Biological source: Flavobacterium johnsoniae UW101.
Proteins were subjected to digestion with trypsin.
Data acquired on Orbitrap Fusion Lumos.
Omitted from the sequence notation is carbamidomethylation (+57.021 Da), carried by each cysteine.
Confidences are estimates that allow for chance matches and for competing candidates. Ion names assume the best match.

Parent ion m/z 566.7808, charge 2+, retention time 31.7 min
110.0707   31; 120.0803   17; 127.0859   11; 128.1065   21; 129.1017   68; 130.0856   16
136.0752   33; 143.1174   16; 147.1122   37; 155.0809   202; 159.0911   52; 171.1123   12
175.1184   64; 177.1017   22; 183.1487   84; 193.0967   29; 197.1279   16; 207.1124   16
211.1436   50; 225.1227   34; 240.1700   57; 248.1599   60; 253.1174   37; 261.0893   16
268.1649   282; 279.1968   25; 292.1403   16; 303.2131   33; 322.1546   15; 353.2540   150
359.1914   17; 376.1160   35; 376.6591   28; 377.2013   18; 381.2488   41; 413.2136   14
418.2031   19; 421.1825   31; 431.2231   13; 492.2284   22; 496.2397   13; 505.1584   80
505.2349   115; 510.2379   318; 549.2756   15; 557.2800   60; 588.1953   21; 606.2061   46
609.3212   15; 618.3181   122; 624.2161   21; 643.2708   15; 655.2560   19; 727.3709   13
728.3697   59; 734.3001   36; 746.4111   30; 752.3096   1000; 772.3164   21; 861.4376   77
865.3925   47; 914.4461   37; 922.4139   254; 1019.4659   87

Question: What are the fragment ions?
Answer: 147.1122 y1 +K, 248.1599 y2 +T, 377.2013 y3 +E, 492.2284 y4 +D, 655.2560 y5 +M[Dioxidation], 752.3096 y6 +P, 376.6591 y6++, 865.3925 y7 +I, 922.4139 y8 +G, 1019.4659 y9 +P, 510.2379 y9++, 211.1436 b2 +LP, 268.1649 b3 +G, 381.2488 b4 +I, 129.1017 y1-H2O, 130.0856 y1-NH3, 359.1914 y3-H2O, 734.3001 y6-H2O, 183.1487 a2, 240.1700 a3, 353.2540 a4, 127.0859 int(PG-CO), 143.1174 int(GI-CO), 155.0809 int(PG), 171.1123 int(GI), 261.0893 int(PM[Dioxidation]), 376.1160 int(PM[Dioxidation]D), 505.1584 int(PM[Dioxidation]DE), 606.2061 int(PM[Dioxidation]DET), 643.2708 int(PGIPM[Dioxidation]D)

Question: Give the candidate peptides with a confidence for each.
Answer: LPGIPM[Dioxidation]DETK 90%